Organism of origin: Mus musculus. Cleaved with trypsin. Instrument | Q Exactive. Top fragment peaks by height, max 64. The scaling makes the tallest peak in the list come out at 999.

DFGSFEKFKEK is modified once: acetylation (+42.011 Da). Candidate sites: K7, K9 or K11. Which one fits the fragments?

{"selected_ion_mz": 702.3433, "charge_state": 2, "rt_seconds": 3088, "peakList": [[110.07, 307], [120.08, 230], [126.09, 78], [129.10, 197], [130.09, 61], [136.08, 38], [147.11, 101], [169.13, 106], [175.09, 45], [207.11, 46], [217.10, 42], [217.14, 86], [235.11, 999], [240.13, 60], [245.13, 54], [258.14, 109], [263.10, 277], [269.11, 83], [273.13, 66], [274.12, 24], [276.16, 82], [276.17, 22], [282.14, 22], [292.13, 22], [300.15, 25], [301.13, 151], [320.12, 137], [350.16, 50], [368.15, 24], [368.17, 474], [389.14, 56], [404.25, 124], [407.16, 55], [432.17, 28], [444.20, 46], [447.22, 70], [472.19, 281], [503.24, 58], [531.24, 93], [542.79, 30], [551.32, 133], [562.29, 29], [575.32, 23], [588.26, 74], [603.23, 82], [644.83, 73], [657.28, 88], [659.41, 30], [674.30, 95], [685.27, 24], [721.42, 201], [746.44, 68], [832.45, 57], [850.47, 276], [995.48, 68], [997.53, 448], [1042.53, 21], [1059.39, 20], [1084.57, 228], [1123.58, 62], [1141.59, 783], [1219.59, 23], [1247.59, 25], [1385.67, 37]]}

Site assignment: K7 (DFGSFEK(ac)FKEK). Compatible with y3 at 404.25 and y4 at 551.32: K7. Not compatible: K9. Compatible with y1 at 147.11, y3 at 404.25 and y4 at 551.32: K7. Not compatible: K11.

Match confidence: very high, 99%
Fragment assignments: a2 at 235.11 | y9 at 1141.59 | y7 at 997.53 | b2 at 263.10 | y6 at 850.47 | imm(F) at 120.08 | y8 at 1084.57 | y5 at 721.42 | y1-H2O at 129.10 | b3 at 320.12 | y4 at 551.32 | y3 at 404.25 | y2-H2O at 258.14 | y1 at 147.11 | y2 at 276.16 | imm(K(ac)-NH3) at 126.09 | y10++ at 644.83 | int(FEK(ac)) at 447.22 | y9-H2O at 1123.58 | y1-NH3 at 130.09 | y6-H2O at 832.45 | b4-H2O at 389.14 | b4 at 407.16 | y8++ at 542.79 | y9-H2O++ at 562.29 | int(EK(ac)) at 300.15 | int(EK(ac)FK) at 575.32 | int(FK) at 276.17 | a3 at 292.13 | int(EK(ac)-H2O) at 282.14